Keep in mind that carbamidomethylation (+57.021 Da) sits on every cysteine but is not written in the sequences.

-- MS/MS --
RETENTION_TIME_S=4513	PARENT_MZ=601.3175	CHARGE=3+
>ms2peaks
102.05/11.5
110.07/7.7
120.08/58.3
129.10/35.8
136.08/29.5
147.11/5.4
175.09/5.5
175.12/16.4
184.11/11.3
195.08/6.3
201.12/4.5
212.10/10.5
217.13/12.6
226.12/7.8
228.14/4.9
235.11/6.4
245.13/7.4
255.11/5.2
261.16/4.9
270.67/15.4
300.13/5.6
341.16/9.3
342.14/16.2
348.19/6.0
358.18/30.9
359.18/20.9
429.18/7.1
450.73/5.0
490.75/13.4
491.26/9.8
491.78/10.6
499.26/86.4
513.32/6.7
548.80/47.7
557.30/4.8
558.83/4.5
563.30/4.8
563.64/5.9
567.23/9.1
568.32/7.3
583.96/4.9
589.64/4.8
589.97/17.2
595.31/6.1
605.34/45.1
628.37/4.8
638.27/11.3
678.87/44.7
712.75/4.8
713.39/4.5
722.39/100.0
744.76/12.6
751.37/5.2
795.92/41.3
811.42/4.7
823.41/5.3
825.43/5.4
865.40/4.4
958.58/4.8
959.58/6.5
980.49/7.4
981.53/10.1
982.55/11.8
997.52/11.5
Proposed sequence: NPFSFLVPPQESQRR (99%)
Formula: C81H124N24O23
Theoretical neutral mass: 1800.9271 Da
Intensity explained: 64%
Backbone bonds with an ion: 9 of 14
Neutral mass: 1800.931 Da
Peptide ends: one end was not made by the enzyme
Labelled peaks: y12++ (722.39), y8++ (499.26), imm. F (120.08), y9++ (548.80), y10++ (605.34), y11++ (678.87), y13++ (795.92), y1 (175.12), b3-NH3 (342.14), y8-NH3++ (490.75), PF-CO internal (217.13), y8 (997.52), imm. E (102.05), a2 (184.11), b2 (212.10), b3-H2O (341.16), PQ internal (226.12), y8-NH3 (980.49), PF internal (245.13), b4-NH3 (429.18), FS internal (235.11), b2-NH3 (195.08), precursor-H2O+++ (595.31), SFL internal (348.19), y14+++ isotope (563.64), y7++ (450.73), FL internal (261.16), y14+++ (563.30)

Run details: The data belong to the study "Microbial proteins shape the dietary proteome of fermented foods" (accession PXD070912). Recorded for this sample: material: tempeh; extract: SDS lysate, S-Trap tryptic peptides. Protein digestion was performed with trypsin. Peptides were fragmented with HCD and the spectra were recorded on Orbitrap Exploris 480.